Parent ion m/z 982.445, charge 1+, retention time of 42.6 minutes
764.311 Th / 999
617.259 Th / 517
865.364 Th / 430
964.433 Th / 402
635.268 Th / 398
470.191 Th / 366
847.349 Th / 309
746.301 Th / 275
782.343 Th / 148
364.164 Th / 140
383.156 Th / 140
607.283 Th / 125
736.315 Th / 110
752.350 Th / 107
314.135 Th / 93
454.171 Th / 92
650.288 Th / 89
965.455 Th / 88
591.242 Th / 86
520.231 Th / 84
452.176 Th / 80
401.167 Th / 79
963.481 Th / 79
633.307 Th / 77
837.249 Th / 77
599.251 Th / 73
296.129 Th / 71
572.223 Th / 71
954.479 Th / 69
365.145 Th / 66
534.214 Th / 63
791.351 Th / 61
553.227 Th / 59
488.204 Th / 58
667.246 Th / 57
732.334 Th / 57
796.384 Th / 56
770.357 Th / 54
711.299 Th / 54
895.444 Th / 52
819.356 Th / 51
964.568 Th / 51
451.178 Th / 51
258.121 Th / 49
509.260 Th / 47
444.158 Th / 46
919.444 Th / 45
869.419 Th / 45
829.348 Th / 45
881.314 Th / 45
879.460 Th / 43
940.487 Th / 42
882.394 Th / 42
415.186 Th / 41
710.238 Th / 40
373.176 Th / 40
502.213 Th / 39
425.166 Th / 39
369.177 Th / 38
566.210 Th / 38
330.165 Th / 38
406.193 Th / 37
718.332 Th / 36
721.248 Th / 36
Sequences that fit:
#1 DPTSSFETV - near certain
Chemical formula: C42H63N9O18 | Calculated mass: 981.4291 Da | Bonds covered: 7 of 8 | Measured neutral mass: 981.438 Da
Identified fragments: b7 at 764.311; b6-H2O at 617.259; b8 at 865.364; p-H2O at 964.433; b6 at 635.268; b5-H2O at 470.191; b8-H2O at 847.349; b7-H2O at 746.301; b4-H2O at 383.156; a7 at 736.315; y7-H2O at 752.350; b3 at 314.135; b4 at 401.167; b5 at 488.204; y7 at 770.357; internal SSFE at 451.178; a4 at 373.176; y3-H2O at 330.165

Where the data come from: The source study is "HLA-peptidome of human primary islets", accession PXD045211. Sample species: Homo sapiens. The sample: material: pancreatic islets; clinical group: non-diabetic donor; treatment: none (untreated); extract: HLA class I-bound peptides (W6/32 immunoprecipitation). Data were acquired on peptides that had not been treated with a protease. Data acquired on timsTOF SCP.